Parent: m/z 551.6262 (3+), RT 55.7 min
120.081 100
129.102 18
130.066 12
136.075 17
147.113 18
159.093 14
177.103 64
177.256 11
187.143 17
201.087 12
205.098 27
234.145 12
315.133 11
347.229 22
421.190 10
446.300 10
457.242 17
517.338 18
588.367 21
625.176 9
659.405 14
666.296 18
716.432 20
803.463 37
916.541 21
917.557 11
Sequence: GFAENFALSGAAAVISK [99%]
Mods: none | Elemental formula: C75H117N19O23 | Calculated monoisotopic mass: 1651.8570 Da | Explained intensity: 79% | Backbone bonds with an ion: 12 of 16 | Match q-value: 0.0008 | Order taken from the database: G1-F2, A3-F6
Peak assignments: {"147.113": "y1 +K", "234.145": "y2 +S", "347.229": "y3 +I", "446.300": "y4 +V", "517.338": "y5 +A", "588.367": "y6 +A", "659.405": "y7 +A", "716.432": "y8 +G", "803.463": "y9 +S", "916.541": "y10 +L", "205.098": "b2 +GF", "666.296": "b6", "129.102": "y1-18", "177.103": "a2", "201.087": "internal AE", "315.133": "internal AEN", "120.081": "imm. F"}

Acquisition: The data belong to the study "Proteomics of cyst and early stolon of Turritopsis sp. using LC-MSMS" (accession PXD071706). Recorded for this sample: organism: Turritopsis sp; material: early stolon; treatment: mechanical injury. The protein sample was treated with trypsin for digestion. Instrument used: LTQ Orbitrap. Fragmentation used: HCD.